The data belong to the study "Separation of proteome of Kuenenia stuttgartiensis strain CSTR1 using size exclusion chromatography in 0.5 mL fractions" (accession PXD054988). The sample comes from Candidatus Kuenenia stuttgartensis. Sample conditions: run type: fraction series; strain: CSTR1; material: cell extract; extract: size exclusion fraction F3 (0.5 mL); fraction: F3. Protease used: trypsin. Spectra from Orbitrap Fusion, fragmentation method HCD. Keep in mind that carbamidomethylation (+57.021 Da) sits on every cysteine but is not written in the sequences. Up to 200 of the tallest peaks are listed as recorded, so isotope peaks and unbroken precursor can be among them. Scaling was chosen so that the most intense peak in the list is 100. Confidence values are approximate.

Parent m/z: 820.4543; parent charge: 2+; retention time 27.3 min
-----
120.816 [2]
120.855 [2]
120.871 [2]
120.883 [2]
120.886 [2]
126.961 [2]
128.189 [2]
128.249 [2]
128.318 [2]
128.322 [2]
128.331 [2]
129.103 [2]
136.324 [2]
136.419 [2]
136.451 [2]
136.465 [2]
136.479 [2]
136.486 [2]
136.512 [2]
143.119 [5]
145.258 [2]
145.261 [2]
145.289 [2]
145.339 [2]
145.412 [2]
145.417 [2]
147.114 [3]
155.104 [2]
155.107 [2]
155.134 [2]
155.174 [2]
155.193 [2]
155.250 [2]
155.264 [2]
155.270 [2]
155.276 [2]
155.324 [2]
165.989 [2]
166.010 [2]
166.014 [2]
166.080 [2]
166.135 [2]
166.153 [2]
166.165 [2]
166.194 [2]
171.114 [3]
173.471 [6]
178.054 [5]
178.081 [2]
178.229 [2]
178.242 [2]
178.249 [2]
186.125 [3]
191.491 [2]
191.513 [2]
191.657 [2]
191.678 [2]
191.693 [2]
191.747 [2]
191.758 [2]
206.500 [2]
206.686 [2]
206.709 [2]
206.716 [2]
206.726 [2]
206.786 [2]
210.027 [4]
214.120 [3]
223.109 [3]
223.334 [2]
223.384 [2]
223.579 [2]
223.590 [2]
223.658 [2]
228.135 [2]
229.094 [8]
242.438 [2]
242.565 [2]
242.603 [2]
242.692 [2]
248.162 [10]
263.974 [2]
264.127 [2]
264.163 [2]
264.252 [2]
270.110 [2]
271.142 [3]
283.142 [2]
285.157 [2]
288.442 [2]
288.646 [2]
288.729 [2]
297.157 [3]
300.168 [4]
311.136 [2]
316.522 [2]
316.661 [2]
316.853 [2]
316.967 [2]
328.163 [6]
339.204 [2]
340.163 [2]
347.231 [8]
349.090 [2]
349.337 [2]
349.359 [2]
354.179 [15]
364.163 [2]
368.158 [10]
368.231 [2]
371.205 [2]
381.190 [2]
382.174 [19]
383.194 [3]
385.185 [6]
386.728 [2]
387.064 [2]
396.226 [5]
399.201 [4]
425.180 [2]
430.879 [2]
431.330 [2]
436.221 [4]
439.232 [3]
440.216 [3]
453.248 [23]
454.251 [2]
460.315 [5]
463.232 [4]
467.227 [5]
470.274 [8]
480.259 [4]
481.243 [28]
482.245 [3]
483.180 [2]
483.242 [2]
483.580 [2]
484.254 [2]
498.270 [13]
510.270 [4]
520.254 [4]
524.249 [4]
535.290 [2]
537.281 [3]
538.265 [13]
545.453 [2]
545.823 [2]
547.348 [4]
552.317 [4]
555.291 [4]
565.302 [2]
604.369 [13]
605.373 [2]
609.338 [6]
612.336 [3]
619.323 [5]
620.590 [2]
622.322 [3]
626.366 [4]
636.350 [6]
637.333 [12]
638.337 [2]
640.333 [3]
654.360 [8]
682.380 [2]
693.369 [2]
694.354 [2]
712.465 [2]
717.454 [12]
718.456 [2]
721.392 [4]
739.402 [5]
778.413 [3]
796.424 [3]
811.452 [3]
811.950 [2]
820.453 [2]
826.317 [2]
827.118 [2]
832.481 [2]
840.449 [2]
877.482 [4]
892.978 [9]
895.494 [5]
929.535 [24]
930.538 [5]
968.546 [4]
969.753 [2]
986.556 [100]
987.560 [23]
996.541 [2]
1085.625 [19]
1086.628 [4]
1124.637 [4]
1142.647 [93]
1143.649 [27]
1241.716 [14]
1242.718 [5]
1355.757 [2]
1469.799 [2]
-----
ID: GLGGNVGVGPDLGSIVTK, probability 99%
Modified residues: none
Monoisotopic mass: 1638.8941 Da
Matched intensity: 61%
Cleavages seen: 16 of 17
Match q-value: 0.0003
Neutral mass: 1638.894 Da
Peaks accounted for: 147.114 is y1; 248.162 is y2; 347.231 is y3; 460.315 is y4; 547.348 is y5; 604.369 is y6; 717.454 is y7; 832.481 is y8; 929.535 is y9; 986.556 is y10; 1085.625 is y11; 1142.647 is y12; 1241.716 is y13; 1355.757 is y14; 1469.799 is y16; 171.114 is b2; 228.135 is b3; 285.157 is b4; 399.201 is b5; 498.270 is b6; 555.291 is b7; 654.360 is b8; 129.103 is y1-H2O; 968.546 is y10-H2O; 1124.637 is y12-H2O; 381.190 is b5-H2O; 382.174 is b5-NH3; 480.259 is b6-H2O; 481.243 is b6-NH3; 537.281 is b7-H2O; 538.265 is b7-NH3; 636.350 is b8-H2O; 637.333 is b8-NH3; 693.369 is b9-H2O; 694.354 is b9-NH3; 143.119 is a2; 371.205 is a5; 470.274 is a6; 626.366 is a8; 811.452 is precursor-H2O^2+; 820.453 is precursor^2+; 186.125 is internal NV-CO; 214.120 is internal NV; 229.094 is internal GGN; 270.110 is internal GPD; 271.142 is internal GNV; 328.163 is internal GGNV; 383.194 is internal GPDL; 482.245 is b6-NH3 isotope; 605.373 is y6 isotope; 638.337 is b8-NH3 isotope; 718.456 is y7 isotope; 811.950 is precursor-H2O^2+ isotope; 930.538 is y9 isotope; 987.560 is y10 isotope; 1086.628 is y11 isotope; 1143.649 is y12 isotope; 1242.718 is y13 isotope